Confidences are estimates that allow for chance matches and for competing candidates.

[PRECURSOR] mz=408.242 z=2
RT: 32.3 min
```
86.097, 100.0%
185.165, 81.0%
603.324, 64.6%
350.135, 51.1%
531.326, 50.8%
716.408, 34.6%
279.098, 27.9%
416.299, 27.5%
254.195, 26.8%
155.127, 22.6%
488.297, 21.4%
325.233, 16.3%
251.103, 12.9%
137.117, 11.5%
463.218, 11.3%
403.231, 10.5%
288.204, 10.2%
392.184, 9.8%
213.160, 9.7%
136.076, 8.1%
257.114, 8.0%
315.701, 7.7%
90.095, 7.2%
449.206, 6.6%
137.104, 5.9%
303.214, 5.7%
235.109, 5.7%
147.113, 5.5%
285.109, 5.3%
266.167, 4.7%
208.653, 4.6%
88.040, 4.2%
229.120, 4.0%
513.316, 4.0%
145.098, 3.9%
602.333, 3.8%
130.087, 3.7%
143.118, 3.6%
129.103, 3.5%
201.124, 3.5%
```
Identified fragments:
ion	m/z
y1 +K(+8.01)	155.127
y2 +V	254.195
y3 +A	325.233
y4 +Y	488.297
y5 +D	603.324
y6 +I	716.408
b2 +VI	213.160
y1-18	137.117
a2	185.165
int ID-28	201.124
int ID	229.120
int YA	235.109
int DY-28	251.103
int DY	279.098
int DYA	350.135
int IDY	392.184
int DYAV	449.206
int IDYA	463.218
immonium L/I	86.097
immonium D	88.040
immonium Y	136.076
Proposed peptides:
1. VIDYAVK(+8.01): firm, 99%
Modifications: a heavy SILAC label on K7
Chemical formula: C32[13C]6H62N6[15N]2O11
Theoretical neutral mass: 814.4680 Da
Intensity explained: 75%
Bonds covered: 6 of 6

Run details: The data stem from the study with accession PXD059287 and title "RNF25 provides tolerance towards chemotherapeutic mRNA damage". Species: Homo sapiens. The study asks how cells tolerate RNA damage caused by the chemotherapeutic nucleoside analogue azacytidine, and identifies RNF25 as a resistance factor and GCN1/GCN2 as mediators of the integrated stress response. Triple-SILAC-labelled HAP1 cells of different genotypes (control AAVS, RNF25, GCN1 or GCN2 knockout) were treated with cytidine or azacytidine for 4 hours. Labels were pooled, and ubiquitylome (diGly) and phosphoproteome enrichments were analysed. Sample details: strain: HAP1; material: cells; dose: 5 µM; time: 4 hours; extract: diGly (ubiquitin remnant) peptide enrichment. The protease used was trypsin. Setup: Q Exactive Plus, HCD.